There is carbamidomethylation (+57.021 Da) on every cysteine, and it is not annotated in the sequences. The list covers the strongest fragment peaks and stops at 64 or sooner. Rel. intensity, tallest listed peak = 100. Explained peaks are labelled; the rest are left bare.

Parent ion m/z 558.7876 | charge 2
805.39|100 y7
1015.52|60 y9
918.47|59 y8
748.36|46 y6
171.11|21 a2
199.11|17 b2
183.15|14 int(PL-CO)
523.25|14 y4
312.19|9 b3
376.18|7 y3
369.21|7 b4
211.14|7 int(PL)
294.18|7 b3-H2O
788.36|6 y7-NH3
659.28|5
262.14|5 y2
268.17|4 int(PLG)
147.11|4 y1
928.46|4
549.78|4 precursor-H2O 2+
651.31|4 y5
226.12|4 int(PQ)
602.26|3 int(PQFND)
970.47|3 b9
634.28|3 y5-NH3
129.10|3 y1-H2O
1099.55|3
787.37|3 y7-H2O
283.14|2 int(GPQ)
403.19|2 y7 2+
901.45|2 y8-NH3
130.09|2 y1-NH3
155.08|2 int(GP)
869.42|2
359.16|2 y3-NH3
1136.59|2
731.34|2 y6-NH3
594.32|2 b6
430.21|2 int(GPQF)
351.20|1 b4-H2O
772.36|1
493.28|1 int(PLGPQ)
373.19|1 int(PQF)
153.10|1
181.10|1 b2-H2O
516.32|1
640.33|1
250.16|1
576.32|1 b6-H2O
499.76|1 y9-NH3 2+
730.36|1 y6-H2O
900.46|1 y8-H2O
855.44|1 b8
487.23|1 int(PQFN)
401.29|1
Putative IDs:
* TPLGPQFNDK	very high
Molecular formula: C50H77N13O16 | Calculated monoisotopic mass: 1115.5611 Da | Mass error: -0.4 ppm | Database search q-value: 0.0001 | Protein's organism: Trichoplusia ni | Order not fixed by the main ion series: none

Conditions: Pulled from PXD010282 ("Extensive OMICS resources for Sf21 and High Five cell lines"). The study covers Spodoptera frugiperda and Trichoplusia ni. Sample conditions: strain: High Five; material: cells; extract: tryptic peptides, high pH reversed-phase prefractionated; method: MaxQuant Andromeda peak list, HCD FTMS. Proteins were subjected to digestion with trypsin. Fragment peaks have been charge-reduced to 1+ wherever their charge could be determined.